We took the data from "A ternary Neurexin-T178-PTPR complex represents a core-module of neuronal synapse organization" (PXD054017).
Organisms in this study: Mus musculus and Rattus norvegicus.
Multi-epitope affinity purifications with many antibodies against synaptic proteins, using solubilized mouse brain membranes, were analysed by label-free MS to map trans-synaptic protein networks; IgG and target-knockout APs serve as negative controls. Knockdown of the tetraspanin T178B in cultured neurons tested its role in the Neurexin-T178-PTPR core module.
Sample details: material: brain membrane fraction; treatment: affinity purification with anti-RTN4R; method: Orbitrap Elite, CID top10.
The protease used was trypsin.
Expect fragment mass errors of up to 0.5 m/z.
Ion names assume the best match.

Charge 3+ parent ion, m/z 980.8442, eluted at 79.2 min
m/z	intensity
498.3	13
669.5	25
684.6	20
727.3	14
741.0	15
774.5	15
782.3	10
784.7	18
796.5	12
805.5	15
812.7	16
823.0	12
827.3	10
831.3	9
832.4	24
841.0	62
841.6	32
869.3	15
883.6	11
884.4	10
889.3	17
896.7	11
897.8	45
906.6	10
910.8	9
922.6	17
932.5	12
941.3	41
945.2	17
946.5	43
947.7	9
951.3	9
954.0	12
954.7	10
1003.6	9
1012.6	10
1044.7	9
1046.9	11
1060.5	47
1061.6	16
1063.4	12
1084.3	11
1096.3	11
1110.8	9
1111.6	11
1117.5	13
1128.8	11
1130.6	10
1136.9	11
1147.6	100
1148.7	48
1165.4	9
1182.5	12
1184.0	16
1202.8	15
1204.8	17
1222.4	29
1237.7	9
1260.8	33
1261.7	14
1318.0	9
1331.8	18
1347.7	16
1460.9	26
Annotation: y4 (498.3), y6 +FE (774.5), y8 +GD (946.5), y9 +N (1060.5), y10 +S (1147.6), y11 +I (1260.8), y12 +A (1331.8), y13 +E (1460.9), y20++ (1136.9), b5 (669.5), b7 +KV (896.7), b11++ (684.6), b12++ +I (741.0), b13++ +E (805.5), b14++ +A (841.0), b15++ +I (897.8), b16++ +S (941.3), b19++ +NGD (1084.3), b21++ +FE (1222.4), y10-NH3 (1130.6), y9 isotope (1061.6), y10 isotope (1148.7), y11 isotope (1261.7)
Peptide: K(+57.02)QEIIKVTEQLIEAISNGDFESYTK
Reliability: 0.25
Runners-up: (+57.02)-KQEIIKVTEQLIEAISNGDFESYTK [0.15]; KQE(+57.02)IIKVTEQLIEAISNGDFESYTK [0.15]; KQEIIK(+57.02)VTEQLIEAISNGDFESYTK [0.05]
The site of the modification is ambiguous.
Observed mass: 2939.511 Da